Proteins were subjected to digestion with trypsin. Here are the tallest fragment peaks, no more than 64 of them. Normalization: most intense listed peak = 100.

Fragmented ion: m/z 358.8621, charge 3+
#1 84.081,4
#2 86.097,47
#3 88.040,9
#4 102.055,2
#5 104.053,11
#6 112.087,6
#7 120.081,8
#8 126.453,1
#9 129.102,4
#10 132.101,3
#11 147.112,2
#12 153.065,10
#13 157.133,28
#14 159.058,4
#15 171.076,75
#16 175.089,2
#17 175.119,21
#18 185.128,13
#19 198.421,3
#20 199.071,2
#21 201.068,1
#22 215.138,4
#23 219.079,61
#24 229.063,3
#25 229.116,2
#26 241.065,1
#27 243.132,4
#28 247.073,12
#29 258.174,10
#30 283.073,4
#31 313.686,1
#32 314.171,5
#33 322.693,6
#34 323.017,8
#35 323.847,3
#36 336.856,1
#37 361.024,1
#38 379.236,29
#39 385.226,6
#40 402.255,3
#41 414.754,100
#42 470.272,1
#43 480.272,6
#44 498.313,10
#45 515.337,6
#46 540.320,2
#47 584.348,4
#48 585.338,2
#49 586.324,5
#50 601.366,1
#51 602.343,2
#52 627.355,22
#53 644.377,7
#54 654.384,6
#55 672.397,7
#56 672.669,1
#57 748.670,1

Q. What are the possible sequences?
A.
  DMALELARR	0.99

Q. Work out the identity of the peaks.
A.
immonium L/I 86.10
a1 88.04
immonium E 102.06
immonium M 104.05
immonium R-NH3 112.09
int. AL-CO 157.13
y1 175.12
int. AL 185.13
int. LE-CO 215.14
a2 219.08
b2-H2O 229.06
int. LE 243.13
b2 247.07
y4++ 258.17
y5-H2O++ 313.69
int. ALE 314.17
y5++ 322.69
y6++ 379.24
y3-NH3 385.23
y3 402.26
y7++ 414.75
int. ELAR 470.27
y8++ 480.27
y4-NH3 498.31
y4 515.34
y5-NH3 627.36
y5 644.38

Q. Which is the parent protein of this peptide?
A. Putative trihydroxynaphthalene reductase (tih, A7DWM6), residues 44 to 52.

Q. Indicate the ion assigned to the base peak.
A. The peak at m/z 414.754 belongs to y7++, i.e. the last 7 residues (ALELARR), charge 2+.

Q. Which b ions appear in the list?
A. b2.